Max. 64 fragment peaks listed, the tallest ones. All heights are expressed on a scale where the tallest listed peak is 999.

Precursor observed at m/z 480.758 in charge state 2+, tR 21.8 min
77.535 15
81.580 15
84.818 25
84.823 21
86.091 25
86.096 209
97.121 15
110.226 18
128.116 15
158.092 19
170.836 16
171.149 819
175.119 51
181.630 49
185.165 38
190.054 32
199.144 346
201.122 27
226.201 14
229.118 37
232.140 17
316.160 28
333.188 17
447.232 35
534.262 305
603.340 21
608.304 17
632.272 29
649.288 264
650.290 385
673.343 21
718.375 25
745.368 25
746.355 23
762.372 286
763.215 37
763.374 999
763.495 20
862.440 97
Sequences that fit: {"VVIDSNTGR": "99%"}
PTMs: none; Cleavages seen: 7 of 8; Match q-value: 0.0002; Residues the ladder does not order: none
Labelled peaks: imm. L/I 86.096, y(1)-NH3 158.092, a(2) 171.149, y(1) 175.119, b(2) 199.144, int ID-CO 201.122, int ID 229.118, y(2) 232.140, y(3)-NH3 316.160, y(3) 333.188, y(4) 447.232, y(5) 534.262, y(6) 649.288, y(7) 762.372

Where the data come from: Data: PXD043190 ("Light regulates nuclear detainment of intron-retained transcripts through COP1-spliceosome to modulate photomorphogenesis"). This one is from Arabidopsis thaliana. Experimental condition: genotype: DCS3 overexpression (HA tag); treatment: immunoprecipitation bait DCS3 (HA tag). The protease used was trypsin. Measured on Orbitrap Fusion (HCD).